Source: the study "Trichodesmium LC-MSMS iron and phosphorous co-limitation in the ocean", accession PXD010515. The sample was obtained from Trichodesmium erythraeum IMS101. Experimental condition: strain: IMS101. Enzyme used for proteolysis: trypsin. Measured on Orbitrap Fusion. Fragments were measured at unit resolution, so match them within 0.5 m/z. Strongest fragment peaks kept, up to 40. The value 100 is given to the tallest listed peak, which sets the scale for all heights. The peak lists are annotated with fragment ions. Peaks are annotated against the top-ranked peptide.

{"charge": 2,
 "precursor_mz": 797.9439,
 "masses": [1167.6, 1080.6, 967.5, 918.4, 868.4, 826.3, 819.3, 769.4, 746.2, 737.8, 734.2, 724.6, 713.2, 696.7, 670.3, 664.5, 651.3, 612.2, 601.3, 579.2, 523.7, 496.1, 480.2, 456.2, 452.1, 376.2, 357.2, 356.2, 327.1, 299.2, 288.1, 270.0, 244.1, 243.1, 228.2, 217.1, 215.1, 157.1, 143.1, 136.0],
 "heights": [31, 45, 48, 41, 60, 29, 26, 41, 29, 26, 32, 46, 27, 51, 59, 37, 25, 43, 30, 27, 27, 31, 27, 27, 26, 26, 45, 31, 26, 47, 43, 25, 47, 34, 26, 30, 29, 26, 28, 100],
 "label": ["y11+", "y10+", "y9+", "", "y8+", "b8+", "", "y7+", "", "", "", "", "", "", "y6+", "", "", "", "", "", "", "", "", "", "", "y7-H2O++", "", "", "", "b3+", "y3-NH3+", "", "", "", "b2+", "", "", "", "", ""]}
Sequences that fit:
- LNAESLVVVHVEGTK - 0.99
Modified residues: none | Molecular formula: C70H119N19O23 | Precursor error: +0.4 ppm | Matched intensity: 31% | Cleavages seen: 8 of 14 | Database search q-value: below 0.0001 | From protein: HpcH/HpaI aldolase (Tery_2821, Q110S7) | Position in protein: 139-153